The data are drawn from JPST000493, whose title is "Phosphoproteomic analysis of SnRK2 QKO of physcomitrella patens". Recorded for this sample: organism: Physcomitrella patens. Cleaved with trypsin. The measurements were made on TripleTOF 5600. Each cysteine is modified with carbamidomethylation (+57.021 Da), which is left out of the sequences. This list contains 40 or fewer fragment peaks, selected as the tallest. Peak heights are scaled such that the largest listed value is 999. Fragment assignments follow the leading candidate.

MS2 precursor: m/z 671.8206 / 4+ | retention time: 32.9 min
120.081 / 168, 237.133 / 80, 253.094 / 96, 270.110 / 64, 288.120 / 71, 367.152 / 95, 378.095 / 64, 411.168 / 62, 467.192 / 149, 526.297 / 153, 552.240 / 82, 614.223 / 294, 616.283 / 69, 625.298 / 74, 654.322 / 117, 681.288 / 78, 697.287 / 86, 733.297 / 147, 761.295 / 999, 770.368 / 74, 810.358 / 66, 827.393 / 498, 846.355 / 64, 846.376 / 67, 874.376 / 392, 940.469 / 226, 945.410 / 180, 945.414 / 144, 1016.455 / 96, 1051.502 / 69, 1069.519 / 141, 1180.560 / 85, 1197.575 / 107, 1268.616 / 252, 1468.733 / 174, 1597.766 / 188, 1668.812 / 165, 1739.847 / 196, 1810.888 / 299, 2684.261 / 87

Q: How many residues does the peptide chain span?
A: 24 residues in total.

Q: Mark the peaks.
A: 120.081 = imm(F) | 237.133 = b2 | 253.094 = HD internal | 270.110 = AES-18 internal | 288.120 = AES internal | 378.095 = DDM(+15.99) internal | 467.192 = b4 | 526.297 = y4 | 614.223 = b5 | 733.297 = a6 | 761.295 = b6 | 770.368 = y6 | 810.358 = y7-17 | 827.393 = y7 | 874.376 = b7 | 940.469 = y8 | 945.414 = b8 | 1016.455 = b9 | 1051.502 = y9-18 | 1069.519 = y9 | 1180.560 = y10-17 | 1197.575 = y10 | 1268.616 = y11 | 1468.733 = y13 | 1597.766 = y14 | 1668.812 = y15 | 1739.847 = y16 | 1810.888 = y17 | 2684.261 = p

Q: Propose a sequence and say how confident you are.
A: VHDDM(+15.99)FLAAAESLAQEIGEDHLEK
Match probability: 0.99
Alternative assignments: none found

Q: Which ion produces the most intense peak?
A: You are looking at b6 at m/z 761.295, which corresponds to the first 6 residues (VHDDMF), charge 1+.